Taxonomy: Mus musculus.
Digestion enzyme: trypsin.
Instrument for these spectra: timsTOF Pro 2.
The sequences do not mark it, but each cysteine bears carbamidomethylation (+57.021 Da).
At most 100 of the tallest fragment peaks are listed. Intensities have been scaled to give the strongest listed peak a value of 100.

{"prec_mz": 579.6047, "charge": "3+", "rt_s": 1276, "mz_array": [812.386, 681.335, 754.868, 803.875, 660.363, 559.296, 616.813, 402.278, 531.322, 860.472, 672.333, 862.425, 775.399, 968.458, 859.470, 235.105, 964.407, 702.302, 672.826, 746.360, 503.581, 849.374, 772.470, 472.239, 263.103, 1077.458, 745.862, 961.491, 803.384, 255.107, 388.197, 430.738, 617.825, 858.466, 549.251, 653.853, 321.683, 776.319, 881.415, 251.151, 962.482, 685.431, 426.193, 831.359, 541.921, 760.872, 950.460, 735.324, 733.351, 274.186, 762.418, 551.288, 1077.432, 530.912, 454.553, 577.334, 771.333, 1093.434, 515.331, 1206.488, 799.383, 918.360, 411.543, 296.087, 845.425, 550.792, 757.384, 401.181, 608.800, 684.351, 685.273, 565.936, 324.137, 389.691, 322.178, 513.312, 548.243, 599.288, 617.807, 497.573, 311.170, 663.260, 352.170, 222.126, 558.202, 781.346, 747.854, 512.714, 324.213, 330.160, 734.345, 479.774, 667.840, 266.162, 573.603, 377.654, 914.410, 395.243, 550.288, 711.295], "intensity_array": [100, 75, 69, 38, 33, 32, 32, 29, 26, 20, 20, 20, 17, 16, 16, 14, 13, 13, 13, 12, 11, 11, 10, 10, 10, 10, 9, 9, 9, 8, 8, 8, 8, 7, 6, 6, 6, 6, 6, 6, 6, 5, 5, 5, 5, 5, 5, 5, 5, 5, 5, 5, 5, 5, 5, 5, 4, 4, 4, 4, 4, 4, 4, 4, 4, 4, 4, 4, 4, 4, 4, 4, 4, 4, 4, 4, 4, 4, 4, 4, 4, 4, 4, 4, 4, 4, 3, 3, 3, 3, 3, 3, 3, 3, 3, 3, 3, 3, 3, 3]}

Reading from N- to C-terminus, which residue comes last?
Arginine, written R.

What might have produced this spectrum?
(+42.01)-ADFEDRVSDEEKVR - 99%

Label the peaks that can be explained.
int DF-CO at 235.11, int DF at 263.10, y4++ at 266.16, y2 at 274.19, y5-H2O++ at 321.68, y5-NH3++ at 322.18, y6++ at 388.20, y3 at 402.28, y8-H2O++ at 472.24, y12+++ at 503.58, y4-H2O at 513.31, y4 at 531.32, y13+++ at 541.92, int FEDR at 548.24, y9-H2O++ at 550.29, y9-NH3++ at 550.79, y9++ at 559.30, precursor-H2O+++ at 573.60, y10++ at 616.81, y5 at 660.36, y11-H2O++ at 672.33, y11-NH3++ at 672.83, y11++ at 681.34, y12-H2O++ at 745.86, y12-NH3++ at 746.36, y12++ at 754.87, y6-H2O at 757.38, y6 at 775.40, b6 at 776.32, y13-H2O++ at 803.38, y13-NH3++ at 803.88, y13++ at 812.39, y7 at 862.43, y8 at 961.49, b9 at 1077.46, b10 at 1206.49